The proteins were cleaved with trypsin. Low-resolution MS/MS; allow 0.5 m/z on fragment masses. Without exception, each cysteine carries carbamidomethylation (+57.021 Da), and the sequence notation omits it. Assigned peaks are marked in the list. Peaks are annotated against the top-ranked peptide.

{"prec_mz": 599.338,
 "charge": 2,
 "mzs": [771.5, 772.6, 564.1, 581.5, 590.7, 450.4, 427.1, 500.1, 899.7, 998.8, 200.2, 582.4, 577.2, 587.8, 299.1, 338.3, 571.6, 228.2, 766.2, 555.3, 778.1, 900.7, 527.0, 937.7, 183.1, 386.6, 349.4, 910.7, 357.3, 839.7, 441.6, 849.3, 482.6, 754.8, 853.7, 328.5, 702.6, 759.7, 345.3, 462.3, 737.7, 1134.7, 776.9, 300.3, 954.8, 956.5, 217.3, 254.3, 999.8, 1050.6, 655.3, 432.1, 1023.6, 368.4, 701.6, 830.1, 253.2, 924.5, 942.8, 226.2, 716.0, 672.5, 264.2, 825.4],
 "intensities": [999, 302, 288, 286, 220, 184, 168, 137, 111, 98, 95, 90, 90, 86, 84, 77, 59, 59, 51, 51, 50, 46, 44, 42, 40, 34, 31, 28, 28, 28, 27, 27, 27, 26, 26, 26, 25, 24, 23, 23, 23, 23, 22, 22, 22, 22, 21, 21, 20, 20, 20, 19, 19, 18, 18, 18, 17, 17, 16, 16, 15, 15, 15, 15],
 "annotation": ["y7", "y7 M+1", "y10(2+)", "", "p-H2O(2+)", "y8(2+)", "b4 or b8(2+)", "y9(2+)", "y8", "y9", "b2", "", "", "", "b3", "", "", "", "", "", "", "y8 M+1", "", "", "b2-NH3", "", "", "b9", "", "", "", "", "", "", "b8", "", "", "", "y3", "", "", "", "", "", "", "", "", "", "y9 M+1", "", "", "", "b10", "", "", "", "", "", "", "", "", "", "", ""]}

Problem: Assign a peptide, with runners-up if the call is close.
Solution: AQVKPNNTGIR (0.99)

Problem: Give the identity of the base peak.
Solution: Ion: y7. m/z: 771.5. Corresponds to the last 7 residues (PNNTGIR), charge 1+.

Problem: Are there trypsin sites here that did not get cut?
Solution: No missed cleavages.

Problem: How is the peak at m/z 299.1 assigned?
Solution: The annotation at m/z 299.1 is b3, which stands for the first 3 residues (AQV), charge 1+.